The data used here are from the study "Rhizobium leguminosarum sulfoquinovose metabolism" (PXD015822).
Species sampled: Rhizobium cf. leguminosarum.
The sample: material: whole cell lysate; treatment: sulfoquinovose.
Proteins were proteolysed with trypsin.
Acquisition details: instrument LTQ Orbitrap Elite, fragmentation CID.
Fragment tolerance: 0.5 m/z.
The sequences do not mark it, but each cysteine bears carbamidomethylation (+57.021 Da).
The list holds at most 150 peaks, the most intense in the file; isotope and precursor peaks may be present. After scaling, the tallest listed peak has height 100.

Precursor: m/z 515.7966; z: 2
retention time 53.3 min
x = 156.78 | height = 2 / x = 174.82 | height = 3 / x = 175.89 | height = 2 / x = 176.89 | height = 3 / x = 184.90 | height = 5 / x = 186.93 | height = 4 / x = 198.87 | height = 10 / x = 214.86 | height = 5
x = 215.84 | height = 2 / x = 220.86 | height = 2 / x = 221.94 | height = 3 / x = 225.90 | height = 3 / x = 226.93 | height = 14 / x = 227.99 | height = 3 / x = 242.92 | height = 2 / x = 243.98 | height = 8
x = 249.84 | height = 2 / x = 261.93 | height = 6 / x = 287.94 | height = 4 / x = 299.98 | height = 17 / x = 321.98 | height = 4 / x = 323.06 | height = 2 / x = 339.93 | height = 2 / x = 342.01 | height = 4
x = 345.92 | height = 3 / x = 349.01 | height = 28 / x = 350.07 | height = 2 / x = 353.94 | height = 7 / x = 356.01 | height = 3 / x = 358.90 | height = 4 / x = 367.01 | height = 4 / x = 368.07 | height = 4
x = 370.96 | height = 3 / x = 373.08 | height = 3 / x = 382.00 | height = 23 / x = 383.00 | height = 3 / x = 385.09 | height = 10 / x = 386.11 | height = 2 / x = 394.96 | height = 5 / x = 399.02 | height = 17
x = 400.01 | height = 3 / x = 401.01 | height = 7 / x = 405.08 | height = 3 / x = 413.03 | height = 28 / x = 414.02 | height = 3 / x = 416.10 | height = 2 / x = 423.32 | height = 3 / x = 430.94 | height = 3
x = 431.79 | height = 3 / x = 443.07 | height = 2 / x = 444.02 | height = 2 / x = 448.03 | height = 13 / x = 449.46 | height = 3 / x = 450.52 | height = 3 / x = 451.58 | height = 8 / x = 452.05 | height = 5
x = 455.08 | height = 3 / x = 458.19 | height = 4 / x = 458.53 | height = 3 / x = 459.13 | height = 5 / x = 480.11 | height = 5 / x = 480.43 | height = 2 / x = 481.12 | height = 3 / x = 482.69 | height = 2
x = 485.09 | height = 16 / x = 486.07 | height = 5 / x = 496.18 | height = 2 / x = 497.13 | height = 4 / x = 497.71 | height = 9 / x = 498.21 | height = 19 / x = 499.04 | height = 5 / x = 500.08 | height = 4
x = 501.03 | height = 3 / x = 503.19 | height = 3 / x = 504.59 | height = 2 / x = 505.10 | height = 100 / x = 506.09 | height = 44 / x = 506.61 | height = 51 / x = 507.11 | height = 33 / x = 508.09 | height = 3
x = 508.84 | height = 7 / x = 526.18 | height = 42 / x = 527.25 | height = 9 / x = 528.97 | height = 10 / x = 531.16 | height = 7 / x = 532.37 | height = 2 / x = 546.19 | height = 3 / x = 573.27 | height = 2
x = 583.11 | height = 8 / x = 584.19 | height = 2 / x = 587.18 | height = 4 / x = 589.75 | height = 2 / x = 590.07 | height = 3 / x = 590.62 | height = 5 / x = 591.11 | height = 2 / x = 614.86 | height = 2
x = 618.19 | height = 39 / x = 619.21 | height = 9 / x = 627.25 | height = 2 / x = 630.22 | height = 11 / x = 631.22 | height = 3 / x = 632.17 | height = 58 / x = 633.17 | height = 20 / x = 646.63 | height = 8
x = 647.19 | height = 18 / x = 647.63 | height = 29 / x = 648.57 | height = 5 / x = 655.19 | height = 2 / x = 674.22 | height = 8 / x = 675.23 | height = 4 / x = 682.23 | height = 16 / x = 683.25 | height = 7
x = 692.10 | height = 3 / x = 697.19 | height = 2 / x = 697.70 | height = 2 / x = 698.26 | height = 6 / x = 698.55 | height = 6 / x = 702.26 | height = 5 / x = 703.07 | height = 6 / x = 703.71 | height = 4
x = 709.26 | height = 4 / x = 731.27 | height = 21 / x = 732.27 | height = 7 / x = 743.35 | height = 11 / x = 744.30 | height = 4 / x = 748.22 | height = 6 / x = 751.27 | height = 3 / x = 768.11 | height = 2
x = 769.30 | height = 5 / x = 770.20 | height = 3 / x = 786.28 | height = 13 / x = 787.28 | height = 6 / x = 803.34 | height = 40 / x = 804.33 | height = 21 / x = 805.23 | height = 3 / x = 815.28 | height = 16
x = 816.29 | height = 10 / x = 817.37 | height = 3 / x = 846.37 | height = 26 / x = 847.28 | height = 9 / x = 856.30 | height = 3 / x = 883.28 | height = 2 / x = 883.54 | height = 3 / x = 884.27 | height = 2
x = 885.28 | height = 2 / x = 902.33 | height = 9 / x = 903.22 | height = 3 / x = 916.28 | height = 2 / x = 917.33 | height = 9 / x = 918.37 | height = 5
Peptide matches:
* IADLLGVSSR | 99%
PTMs: none
Molecular formula: C44H79N13O15
Monoisotopic mass: 1029.5819 Da
Backbone bonds with an ion: 9 of 9
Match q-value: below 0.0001
Stretches of unproven order: none
What each peak is: 261.93 y2, 349.01 y3, 448.03 y4, 505.10 y5, 618.19 y6, 731.27 y7, 846.37 y8, 917.33 y9, 184.90 b2, 299.98 b3, 413.03 b4, 526.18 b5, 583.11 b6, 682.23 b7, 769.30 b8, 856.30 b9, 751.27 b8-H2O, 385.09 a4, 498.21 a5, 506.61 precursor-H2O^2, 350.07 y3 isotope, 414.02 b4 isotope, 506.09 y5 isotope, 527.25 b5 isotope, 584.19 b6 isotope, 619.21 y6 isotope, 683.25 b7 isotope, 732.27 y7 isotope, 770.20 b8 isotope, 847.28 y8 isotope, 918.37 y9 isotope